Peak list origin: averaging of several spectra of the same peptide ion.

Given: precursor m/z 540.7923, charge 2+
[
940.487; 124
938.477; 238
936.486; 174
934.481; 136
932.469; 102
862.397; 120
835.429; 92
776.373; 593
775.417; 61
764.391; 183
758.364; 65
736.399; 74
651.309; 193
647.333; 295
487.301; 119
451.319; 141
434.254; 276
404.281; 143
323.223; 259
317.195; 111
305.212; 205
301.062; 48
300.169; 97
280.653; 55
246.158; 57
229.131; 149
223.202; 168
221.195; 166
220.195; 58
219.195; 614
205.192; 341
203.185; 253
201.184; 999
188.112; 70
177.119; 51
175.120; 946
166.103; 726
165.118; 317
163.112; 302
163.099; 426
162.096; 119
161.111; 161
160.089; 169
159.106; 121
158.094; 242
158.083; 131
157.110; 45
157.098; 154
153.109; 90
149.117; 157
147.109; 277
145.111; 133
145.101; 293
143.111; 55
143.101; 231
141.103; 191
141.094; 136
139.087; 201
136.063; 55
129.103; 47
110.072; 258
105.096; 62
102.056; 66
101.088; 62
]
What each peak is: 175.120 y1, 246.158 y2, 317.195 y3, 487.301 y5, 647.333 y6, 434.254 b1, 651.309 b3, 764.391 b4, 835.429 b5, 157.110 y1-H2O, 158.094 y1-NH3, 229.131 y2-NH3, 300.169 y3-NH3, 736.399 a4, 102.056 imm. E, 305.212 tag ion
Peptide: (+304.21)-EC(+57.02)GLAAR 99%
Mods: an iTRAQ 8-plex tag on the N-terminus and carbamidomethylation on C2
Elemental formula: C37[13C]7H77N14[15N]O14S
Calculated monoisotopic mass: 1079.5700 Da
Intensity explained: 24%
Source protein: Probable pyruvate-flavodoxin oxidoreductase (ydbK, P52647)
Protein positions: 551-557
Taxon: Escherichia coli

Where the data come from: The biological source of the sample is Escherichia coli. Fragmentation: HCD.